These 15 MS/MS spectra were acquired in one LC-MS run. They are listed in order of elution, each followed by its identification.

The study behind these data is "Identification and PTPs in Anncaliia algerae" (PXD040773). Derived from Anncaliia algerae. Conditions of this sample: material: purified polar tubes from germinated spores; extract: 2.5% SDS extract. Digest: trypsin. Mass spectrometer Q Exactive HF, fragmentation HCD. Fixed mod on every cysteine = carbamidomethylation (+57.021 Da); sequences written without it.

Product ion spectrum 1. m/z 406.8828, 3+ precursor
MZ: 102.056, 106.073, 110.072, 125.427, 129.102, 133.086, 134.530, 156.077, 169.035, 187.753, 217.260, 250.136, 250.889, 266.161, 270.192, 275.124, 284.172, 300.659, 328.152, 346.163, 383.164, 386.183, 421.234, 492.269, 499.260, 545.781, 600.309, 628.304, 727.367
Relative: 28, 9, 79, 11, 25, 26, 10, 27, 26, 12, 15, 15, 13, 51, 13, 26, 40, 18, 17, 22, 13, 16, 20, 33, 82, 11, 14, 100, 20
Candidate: IRNDEVAHHK, 99%
Calculated mass: 1217.6265 Da; Mass error: +0.0 ppm; Bonds covered: 6 of 9; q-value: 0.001; Protein's organism: Anncaliia algerae
Matched peaks:
imm(E) 102.056
imm(H) 110.072
y1-18 129.102
b4^2 250.136
y2-18 266.161
b2 270.192
internal-HH 275.124
y2 284.172
internal-AHH 346.163
y3 421.234
y4 492.269
b4 499.260
a5 600.309
b5 628.304
b6 727.367

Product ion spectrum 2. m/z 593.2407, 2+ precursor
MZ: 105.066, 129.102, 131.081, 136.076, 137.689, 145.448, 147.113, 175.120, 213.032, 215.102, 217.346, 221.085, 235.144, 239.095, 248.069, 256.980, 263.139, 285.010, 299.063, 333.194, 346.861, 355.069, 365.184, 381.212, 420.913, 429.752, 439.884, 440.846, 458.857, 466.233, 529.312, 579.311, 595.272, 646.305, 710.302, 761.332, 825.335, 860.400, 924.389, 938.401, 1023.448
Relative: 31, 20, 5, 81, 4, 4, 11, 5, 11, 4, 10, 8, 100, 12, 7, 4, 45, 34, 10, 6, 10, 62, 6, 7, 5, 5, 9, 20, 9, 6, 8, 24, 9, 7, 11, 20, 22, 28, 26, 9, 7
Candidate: SCEDDPTFSK, 90%
Calculated mass: 1184.4656 Da; Mass error: +1.1 ppm; Bonds covered: 4 of 9; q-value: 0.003; Protein's organism: Anncaliia algerae
Matched peaks:
y1-18 129.102
y1 147.113
b2 248.069
y3 381.212
y5 579.311
y8 938.401

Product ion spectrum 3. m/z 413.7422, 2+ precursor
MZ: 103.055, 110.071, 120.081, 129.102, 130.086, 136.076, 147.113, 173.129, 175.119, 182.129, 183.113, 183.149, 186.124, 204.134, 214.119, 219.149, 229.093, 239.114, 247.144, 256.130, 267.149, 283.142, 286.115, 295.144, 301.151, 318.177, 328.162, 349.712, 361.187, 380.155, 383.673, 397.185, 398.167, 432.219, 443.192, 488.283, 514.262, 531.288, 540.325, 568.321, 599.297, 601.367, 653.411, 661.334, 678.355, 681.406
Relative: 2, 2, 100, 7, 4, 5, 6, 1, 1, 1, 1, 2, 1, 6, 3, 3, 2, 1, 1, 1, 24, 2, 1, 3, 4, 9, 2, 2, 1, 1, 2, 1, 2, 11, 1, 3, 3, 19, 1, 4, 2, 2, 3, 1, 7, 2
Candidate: AGPLGLNGK, 90%
Calculated mass: 825.4709 Da; Mass error: -1.2 ppm; Bonds covered: 6 of 8; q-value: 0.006; Protein's organism: Anncaliia algerae
Matched peaks:
y1-18 129.102
y1-17 130.086
y1 147.113
y2-18 186.124
y2 204.134
y3-17 301.151
y3 318.177
y7^2 349.712
y5 488.283
y6 601.367

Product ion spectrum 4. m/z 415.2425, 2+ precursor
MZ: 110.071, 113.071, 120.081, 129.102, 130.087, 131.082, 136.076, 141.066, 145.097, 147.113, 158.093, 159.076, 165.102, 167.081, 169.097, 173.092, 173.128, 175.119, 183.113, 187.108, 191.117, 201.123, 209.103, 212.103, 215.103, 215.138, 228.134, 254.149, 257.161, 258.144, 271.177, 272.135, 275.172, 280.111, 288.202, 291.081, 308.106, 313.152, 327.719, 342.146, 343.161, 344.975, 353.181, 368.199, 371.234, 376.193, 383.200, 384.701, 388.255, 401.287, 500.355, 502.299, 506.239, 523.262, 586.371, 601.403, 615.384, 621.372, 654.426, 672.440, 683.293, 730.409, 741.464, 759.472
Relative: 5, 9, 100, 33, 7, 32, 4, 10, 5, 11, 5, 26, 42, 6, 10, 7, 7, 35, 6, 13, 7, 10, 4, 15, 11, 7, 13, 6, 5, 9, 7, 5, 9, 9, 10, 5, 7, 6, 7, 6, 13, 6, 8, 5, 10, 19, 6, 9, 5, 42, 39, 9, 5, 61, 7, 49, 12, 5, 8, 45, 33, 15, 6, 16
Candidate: VDINIQK, 85%
Calculated mass: 828.4705 Da; Mass error: -0.1 ppm; Bonds covered: 6 of 6; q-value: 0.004; Protein's organism: Anncaliia algerae
Matched peaks:
y1-18 129.102
y1-17 130.087
y1 147.113
a2 187.108
b2 215.103
y2-18 257.161
y2-17 258.144
y2 275.172
y3 388.255
y4 502.299
y5 615.384
y6 730.409

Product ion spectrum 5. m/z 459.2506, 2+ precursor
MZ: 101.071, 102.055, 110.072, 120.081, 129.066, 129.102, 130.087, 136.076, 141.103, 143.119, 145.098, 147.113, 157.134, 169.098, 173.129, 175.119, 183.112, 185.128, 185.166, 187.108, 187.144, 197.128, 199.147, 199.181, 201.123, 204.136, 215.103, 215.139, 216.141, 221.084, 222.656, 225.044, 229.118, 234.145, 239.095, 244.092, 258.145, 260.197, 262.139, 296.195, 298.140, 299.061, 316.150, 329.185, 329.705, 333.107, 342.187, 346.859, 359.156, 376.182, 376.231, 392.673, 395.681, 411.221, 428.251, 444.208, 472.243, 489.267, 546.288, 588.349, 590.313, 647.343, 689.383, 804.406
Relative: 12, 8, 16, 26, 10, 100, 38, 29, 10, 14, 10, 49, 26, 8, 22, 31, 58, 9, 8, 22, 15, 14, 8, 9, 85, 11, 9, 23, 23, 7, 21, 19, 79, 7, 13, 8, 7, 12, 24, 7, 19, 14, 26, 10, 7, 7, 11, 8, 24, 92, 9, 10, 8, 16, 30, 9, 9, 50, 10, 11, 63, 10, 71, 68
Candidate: IDVTINDK, 99%
Calculated mass: 916.4866 Da; Mass error: +0.1 ppm; Bonds covered: 7 of 7; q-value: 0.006; Protein's organism: Anncaliia algerae
Matched peaks:
y1-18 129.102
y1-17 130.087
y1 147.113
internal-DV-28 187.108
internal-TI-28 187.144
internal-TI-18 197.128
a2 201.123
internal-DV 215.103
internal-TI 215.139
b2 229.118
y2 262.139
internal-DVT-18 298.140
internal-DVT 316.150
y3-17 359.156
y3 376.182
b4-18 411.221
internal-VTIN 428.251
internal-TIND 444.208
y4-17 472.243
y4 489.267
y5 590.313
y6 689.383
y7 804.406

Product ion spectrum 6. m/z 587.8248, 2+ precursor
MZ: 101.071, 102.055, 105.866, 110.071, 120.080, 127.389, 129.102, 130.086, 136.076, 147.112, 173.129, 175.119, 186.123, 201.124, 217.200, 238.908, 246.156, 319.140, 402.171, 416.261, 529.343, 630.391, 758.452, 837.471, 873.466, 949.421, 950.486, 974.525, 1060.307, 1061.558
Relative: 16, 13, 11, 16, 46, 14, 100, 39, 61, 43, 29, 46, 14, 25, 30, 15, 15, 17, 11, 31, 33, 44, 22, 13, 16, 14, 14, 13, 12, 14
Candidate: LSTDQTLAVAR, 99%
Calculated mass: 1173.6354 Da; Mass error: -0.3 ppm; Bonds covered: 8 of 10; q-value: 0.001; Protein's organism: Anncaliia algerae
Matched peaks:
imm(Q) 101.071
a2 173.129
y1 175.119
b2 201.124
y2 246.156
y4 416.261
y5 529.343
y6 630.391
y7 758.452
y9 974.525
y10 1061.558

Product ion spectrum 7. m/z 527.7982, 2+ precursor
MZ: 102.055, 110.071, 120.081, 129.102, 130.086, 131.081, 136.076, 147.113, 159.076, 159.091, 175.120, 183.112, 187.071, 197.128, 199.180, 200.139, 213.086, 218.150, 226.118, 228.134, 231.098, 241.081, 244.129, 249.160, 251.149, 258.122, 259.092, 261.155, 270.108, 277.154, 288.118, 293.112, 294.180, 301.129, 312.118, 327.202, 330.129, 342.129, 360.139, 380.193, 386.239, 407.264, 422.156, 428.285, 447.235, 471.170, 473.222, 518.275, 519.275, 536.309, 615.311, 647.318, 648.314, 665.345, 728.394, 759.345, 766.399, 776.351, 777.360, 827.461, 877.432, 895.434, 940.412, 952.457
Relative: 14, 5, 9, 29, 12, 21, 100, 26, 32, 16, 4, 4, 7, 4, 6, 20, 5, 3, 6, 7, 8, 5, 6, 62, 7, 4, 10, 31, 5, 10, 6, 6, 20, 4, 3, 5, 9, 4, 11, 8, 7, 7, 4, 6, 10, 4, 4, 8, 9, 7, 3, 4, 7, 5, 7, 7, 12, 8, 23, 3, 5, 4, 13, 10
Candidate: NLVIDNPAAK, 99%
Calculated mass: 1053.5819 Da; Mass error: -0.0 ppm; Bonds covered: 6 of 9; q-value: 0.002; Protein's organism: Anncaliia algerae
Matched peaks:
y1-18 129.102
y1-17 130.086
y1 147.113
a2 200.139
y2 218.150
b2 228.134
b3 327.202
y4 386.239
y6 615.311
y7 728.394
y8 827.461

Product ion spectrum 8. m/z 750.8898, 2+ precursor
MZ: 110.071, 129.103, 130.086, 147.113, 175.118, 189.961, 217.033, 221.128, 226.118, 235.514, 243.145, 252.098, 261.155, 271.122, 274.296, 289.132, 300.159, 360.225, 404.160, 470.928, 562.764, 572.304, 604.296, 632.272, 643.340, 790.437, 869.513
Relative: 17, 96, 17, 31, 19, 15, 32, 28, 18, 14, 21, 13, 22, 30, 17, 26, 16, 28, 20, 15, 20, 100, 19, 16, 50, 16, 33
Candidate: CKDEVLLAPDVNK, 99%
Calculated mass: 1499.7654 Da; Mass error: -0.2 ppm; Bonds covered: 8 of 12; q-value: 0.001; Protein's organism: Anncaliia algerae
Matched peaks:
y1-18 129.103
y1-17 130.086
y1 147.113
y2-18 243.145
y2 261.155
b2-18 271.122
b2 289.132
y3 360.225
b3 404.160
b10-17^2 562.764
y5 572.304
b5 632.272
y6 643.340
y8 869.513

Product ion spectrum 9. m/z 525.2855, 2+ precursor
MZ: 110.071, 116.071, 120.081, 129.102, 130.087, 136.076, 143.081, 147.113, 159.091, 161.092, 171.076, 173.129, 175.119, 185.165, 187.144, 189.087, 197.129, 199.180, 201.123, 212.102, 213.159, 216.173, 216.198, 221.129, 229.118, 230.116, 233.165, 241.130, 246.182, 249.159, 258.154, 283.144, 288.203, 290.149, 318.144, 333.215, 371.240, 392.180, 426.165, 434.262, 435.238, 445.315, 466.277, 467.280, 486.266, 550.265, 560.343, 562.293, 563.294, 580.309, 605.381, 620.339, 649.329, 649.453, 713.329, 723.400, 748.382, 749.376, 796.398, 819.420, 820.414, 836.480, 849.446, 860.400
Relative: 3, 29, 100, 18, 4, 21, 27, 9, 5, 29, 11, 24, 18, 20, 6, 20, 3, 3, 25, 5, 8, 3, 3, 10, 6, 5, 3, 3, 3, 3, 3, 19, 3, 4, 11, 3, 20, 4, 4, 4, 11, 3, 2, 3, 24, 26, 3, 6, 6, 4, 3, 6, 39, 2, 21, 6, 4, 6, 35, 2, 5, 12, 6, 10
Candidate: SLTQWTSVK, 90%
Calculated mass: 1048.5553 Da; Mass error: +1.1 ppm; Bonds covered: 6 of 8; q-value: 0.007; Protein's organism: Anncaliia algerae
Matched peaks:
y1-18 129.102
y1-17 130.087
y1 147.113
imm(W) 159.091
a2 173.129
b2 201.123
y2 246.182
y3 333.215
y4 434.262
y5 620.339
y7 849.446

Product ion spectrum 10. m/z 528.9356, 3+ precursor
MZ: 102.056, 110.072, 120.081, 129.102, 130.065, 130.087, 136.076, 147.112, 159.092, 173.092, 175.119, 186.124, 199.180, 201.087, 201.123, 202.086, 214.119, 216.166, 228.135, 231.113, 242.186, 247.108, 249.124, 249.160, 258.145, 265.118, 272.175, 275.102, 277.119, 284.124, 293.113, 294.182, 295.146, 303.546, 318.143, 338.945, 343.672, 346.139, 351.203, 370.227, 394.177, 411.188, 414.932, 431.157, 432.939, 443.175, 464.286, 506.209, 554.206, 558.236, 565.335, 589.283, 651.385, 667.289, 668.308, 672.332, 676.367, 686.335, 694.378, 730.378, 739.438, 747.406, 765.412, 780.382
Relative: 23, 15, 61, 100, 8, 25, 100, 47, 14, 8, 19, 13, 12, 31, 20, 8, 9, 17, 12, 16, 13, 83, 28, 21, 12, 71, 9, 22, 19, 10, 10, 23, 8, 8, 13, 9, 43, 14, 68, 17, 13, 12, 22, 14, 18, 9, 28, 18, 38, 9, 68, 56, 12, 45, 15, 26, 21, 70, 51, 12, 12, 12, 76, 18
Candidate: IKWEDINPPSEEK, 90%
Calculated mass: 1583.7831 Da; Mass error: +1.2 ppm; Bonds covered: 5 of 12; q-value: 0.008; Protein's organism: Anncaliia algerae
Matched peaks:
imm(E) 102.056
y1-18 129.102
y1-17 130.087
y1 147.112
imm(W) 159.092
b2 242.186
y2-18 258.145
y5^2 295.146
y6^2 343.672
y5 589.283
b5 672.332
y6 686.335

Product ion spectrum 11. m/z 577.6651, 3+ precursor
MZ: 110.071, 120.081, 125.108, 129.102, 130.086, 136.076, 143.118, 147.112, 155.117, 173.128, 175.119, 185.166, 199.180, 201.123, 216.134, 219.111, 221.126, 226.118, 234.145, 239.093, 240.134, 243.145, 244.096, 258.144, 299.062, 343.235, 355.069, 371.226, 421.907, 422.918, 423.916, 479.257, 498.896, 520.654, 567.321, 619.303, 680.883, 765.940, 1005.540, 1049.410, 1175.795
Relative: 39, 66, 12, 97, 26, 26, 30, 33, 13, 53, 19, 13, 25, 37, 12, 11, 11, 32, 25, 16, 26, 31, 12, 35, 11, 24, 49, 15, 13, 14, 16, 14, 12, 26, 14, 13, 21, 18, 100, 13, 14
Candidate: LSGILNKPANQITFSK, 90%
Calculated mass: 1729.9727 Da; Mass error: +0.5 ppm; Bonds covered: 7 of 15; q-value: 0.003
Matched peaks:
imm(F) 120.081
y1-18 129.102
y1-17 130.086
y1 147.112
a2 173.128
b2 201.123
y2-18 216.134
y2 234.145
b3-18 240.134
internal-NK 243.145
b3 258.144
a4 343.235
b4 371.226
y10^2 567.321
y12^2 680.883
y14^2 765.940
y9 1005.540

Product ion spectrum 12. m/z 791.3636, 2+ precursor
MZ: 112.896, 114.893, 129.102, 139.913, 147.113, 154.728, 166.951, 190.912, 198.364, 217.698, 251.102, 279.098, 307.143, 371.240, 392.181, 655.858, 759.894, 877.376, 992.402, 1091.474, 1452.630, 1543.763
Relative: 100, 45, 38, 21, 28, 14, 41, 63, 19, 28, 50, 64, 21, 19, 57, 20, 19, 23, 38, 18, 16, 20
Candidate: DYLVVDNEGNGVCK, 99%
Calculated mass: 1580.7141 Da; Mass error: -0.9 ppm; Bonds covered: 7 of 13; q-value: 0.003; Protein's organism: Anncaliia algerae
Matched peaks:
y1-18 129.102
y1 147.113
a2 251.102
b2 279.098
y2 307.143
b3 392.181
y8 877.376
y9 992.402
y10 1091.474

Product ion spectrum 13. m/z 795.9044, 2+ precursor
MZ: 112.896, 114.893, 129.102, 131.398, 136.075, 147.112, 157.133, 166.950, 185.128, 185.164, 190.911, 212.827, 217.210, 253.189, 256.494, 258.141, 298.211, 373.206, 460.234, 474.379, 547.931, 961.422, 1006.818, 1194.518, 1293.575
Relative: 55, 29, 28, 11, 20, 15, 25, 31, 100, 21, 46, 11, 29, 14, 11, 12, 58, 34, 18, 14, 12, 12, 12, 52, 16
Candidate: IALVSEQENFSPEK, 90%
Calculated mass: 1589.7937 Da; Mass error: +0.3 ppm; Bonds covered: 6 of 13; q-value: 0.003; Protein's organism: Anncaliia algerae
Matched peaks:
y1-18 129.102
y1 147.112
a2 157.133
b2 185.128
y2-18 258.141
b3 298.211
y3 373.206
y4 460.234
y8-17 961.422
y10 1194.518
y11 1293.575

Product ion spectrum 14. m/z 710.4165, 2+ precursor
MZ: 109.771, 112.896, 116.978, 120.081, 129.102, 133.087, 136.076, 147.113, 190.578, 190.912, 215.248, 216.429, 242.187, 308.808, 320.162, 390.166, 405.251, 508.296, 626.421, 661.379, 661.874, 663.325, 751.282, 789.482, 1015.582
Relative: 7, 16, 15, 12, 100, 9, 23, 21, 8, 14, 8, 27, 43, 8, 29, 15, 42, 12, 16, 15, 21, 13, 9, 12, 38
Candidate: LKYPEYPVAIVK, 90%
Calculated mass: 1418.8173 Da; Mass error: +0.8 ppm; Bonds covered: 5 of 11; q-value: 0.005
Matched peaks:
y1-18 129.102
imm(Y) 136.076
y1 147.113
b2 242.187
internal-YPE 390.166
b3 405.251
y9^2 508.296
y6 626.421
y7 789.482
y9 1015.582

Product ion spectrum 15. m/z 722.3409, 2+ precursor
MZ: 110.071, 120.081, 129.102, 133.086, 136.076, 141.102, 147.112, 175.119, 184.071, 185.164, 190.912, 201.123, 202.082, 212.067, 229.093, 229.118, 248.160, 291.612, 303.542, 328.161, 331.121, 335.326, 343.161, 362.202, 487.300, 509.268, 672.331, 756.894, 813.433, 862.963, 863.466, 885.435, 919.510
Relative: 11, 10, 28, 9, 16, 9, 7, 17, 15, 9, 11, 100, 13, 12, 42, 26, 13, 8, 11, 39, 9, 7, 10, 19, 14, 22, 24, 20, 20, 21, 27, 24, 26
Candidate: DLNSENVYFNTK, 99%
Calculated mass: 1442.6678 Da; Mass error: -0.4 ppm; Bonds covered: 8 of 11; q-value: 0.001; Protein's organism: Anncaliia algerae
Matched peaks:
imm(F) 120.081
y1-18 129.102
imm(Y) 136.076
y1 147.112
internal-NS-18 184.071
a2 201.123
internal-NS 202.082
b2 229.118
y2 248.160
internal-NSE 331.121
b3 343.161
y3 362.202
y4 509.268
y5 672.331
y7 885.435